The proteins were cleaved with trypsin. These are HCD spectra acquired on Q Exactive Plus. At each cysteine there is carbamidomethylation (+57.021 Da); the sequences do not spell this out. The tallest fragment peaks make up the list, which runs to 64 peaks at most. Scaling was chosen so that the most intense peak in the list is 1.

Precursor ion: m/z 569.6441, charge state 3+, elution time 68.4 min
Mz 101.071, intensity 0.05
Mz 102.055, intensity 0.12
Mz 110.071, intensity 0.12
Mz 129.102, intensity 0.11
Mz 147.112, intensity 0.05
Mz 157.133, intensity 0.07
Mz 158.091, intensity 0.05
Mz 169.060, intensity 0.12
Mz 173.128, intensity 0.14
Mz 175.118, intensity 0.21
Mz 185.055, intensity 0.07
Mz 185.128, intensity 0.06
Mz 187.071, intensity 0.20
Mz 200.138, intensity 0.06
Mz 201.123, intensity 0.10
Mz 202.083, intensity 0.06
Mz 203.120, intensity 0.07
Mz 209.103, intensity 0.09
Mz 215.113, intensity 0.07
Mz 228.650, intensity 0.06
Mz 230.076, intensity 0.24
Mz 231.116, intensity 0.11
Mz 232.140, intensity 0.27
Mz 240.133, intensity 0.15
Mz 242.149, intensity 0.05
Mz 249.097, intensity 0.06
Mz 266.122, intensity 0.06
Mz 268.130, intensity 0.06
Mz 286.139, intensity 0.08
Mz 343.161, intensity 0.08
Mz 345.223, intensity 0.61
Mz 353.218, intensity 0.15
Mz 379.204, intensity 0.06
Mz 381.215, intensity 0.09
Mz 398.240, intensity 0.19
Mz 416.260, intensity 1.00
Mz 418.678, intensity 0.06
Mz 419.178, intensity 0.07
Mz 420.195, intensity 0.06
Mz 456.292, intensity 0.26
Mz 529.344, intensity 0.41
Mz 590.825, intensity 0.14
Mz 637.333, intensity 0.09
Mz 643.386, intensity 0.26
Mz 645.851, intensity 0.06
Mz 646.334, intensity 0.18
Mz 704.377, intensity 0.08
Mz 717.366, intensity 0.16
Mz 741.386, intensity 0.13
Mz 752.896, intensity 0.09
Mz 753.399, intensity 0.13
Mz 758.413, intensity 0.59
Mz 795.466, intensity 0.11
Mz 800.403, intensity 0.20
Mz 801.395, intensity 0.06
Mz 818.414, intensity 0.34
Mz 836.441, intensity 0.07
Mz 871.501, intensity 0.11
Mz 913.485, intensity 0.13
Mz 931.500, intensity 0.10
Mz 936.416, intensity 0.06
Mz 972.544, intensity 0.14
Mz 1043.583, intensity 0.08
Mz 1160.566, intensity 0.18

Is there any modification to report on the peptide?
Yes, deamidation on N10.

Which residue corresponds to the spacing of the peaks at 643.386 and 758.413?
The spacing of 115.027 matches asparagine (N) with deamidation, whose residue mass is 115.027.

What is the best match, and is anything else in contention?
EGVIQHATIN(+0.98)NLAIGR
Confidence: fairly high, 95%

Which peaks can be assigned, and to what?
416.260 -> y(4), 345.223 -> y(3), 758.413 -> y(7), 529.344 -> y(5), 818.414 -> b(8)-H2O, 232.140 -> y(2), 643.386 -> y(6), 230.076 -> int. N(+0.98)N, 175.118 -> y(1), 187.071 -> b(2), 398.240 -> int. GVIQ, 646.334 -> b(12)++, 1160.566 -> b(11)-H2O, 717.366 -> b(7)-H2O, 972.544 -> y(9), 590.825 -> y(11)++, 741.386 -> y(7)-NH3, 102.055 -> a(1), 169.060 -> b(2)-H2O, 110.071 -> immonium H, 871.501 -> y(8), 931.500 -> b(9)-H2O, 381.215 -> b(4)-H2O, 637.333 -> b(12)-H2O++, 209.103 -> int. HA, 286.139 -> b(3), 1043.583 -> y(10), 343.161 -> int. IN(+0.98)N, 157.133 -> int. LA-CO, 215.113 -> y(2)-NH3, 266.122 -> int. QH, 645.851 -> y(12)-H2O++, 268.130 -> b(3)-H2O, 202.083 -> int. N(+0.98)N-CO, 185.128 -> int. LA, 158.091 -> y(1)-NH3, 242.149 -> int. IQ, 101.071 -> immonium Q

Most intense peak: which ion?
The peak at m/z 416.260 is the ion y(4), which here means the last 4 residues (AIGR), charge 1+.

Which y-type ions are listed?
y1, y2, y3, y4, y5, y6, y7, y8, y9, y10 and y11.

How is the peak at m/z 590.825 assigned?
The ion y(11)++ accounts for m/z 590.825: the last 11 residues (HATINNLAIGR), charge 2+.

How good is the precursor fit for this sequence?
With a calculated m/z of 569.6443, the error comes to -0.4 ppm.